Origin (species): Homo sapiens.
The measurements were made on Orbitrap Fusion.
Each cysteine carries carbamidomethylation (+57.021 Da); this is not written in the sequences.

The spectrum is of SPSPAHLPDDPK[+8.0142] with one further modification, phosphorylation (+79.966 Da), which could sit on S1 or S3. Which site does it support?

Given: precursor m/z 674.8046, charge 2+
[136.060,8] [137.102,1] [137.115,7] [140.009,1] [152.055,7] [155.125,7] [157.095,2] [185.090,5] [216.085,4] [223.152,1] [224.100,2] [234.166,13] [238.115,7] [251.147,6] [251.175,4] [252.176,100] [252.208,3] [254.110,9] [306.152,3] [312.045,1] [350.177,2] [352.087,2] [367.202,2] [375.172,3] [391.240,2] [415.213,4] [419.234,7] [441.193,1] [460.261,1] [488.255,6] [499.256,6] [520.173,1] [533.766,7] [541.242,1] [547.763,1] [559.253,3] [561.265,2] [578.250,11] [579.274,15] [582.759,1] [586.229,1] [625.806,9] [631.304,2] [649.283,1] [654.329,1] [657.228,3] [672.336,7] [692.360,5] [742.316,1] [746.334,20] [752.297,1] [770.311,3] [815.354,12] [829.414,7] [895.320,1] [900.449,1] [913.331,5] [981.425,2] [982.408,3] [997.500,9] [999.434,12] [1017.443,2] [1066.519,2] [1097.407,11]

The ions b2 at 185.090 and y10++ at 582.759 fit S3 and not S1. S3 is the modified position, so the peptide reads SPS[+79.9663]PAHLPDDPK[+8.0142].

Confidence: near certain
What each peak is: 252.176 is y2; 579.274 is y5; 234.166 is y2-H2O; 999.434 is b10-H3PO4; 1097.407 is b10; 254.110 is b3-H3PO4; 625.806 is precursor-H3PO4++; 997.500 is y9; 419.234 is internal PAHL; 137.115 is y1-H2O; 672.336 is b7-H3PO4; 533.766 is y10-H3PO4++; 829.414 is y7; 155.125 is y1; 499.256 is y9++; 251.147 is internal HL; 185.090 is b2; 692.360 is y6; 415.213 is y7++; 770.311 is b7; 306.152 is internal PAH; 657.228 is b6; 559.253 is b6-H3PO4; 157.095 is a2; 367.202 is y3; 350.177 is y3-NH3; 561.265 is y5-H2O; 1066.519 is y10-H3PO4; 631.304 is internal PAHLPD; 352.087 is b3; 582.759 is y10++; 223.152 is internal HL-CO; 752.297 is b7-H2O; 520.173 is b5; 441.193 is internal LPDD; 900.449 is y8; 742.316 is a7